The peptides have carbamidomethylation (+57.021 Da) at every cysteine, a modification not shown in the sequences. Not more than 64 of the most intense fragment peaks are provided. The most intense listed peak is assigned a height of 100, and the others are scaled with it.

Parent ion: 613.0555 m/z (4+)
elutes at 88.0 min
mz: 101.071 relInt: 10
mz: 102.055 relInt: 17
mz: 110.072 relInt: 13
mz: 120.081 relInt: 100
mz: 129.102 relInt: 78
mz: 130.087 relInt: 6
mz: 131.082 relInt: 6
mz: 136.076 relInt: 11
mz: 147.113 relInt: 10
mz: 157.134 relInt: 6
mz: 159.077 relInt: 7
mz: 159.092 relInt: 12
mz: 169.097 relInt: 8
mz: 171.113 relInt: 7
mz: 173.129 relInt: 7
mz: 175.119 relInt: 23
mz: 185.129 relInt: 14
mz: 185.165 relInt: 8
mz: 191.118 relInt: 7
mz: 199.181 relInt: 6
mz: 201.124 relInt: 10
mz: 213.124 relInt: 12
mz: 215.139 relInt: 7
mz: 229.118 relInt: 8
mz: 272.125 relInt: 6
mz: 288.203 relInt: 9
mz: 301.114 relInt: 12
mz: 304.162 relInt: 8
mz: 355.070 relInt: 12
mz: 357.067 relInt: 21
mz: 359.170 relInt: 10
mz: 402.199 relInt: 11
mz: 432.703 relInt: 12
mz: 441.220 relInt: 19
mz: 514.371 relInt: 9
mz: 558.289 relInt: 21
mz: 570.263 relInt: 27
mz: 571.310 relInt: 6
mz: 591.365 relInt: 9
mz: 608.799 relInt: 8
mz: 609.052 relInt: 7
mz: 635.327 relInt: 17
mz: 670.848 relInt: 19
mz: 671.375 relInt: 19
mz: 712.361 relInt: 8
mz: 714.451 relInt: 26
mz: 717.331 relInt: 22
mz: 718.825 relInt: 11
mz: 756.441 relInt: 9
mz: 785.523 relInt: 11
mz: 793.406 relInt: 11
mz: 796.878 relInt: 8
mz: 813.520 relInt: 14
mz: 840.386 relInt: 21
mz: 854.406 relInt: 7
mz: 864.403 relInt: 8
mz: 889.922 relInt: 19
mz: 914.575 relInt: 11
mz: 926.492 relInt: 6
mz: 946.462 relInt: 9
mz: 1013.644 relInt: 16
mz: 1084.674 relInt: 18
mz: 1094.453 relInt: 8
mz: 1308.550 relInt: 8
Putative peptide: KSADGVIVSGVKDVDDFFEHER 99%
Calculated mass: 2448.1921 Da
Cleavages seen: 14 of 21
Protein match: Sorting nexin-6 (SNX6, Q9UNH7)
Position in protein: 193-214
Neutral mass: 2448.193 Da
Residues the ladder does not order: K1-D4, G5-V6, G10-V11, D13-V14
Peak assignments:
mz,ion
175.12,y1
304.16,y2
441.22,y3
570.26,y4
717.33,y5
359.17,y5++
864.40,y6
432.70,y6++
1094.45,y8
1308.55,y10
718.83,y11++
796.88,y13++
840.39,y14++
889.92,y15++
946.46,y16++
402.20,b4
558.29,b6
671.38,b7
793.41,b16++
608.80,precursor-NH3++++
131.08,int SA-CO
159.08,int SA
272.13,int DGV
102.06,immonium E
110.07,immonium H
120.08,immonium F
609.05,precursor-NH3++++ isotope

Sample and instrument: Source organism: Homo sapiens. The sample: material: bladder tissue; method: LC-MS/MS, Q Exactive HF. Method used for fragmentation: HCD.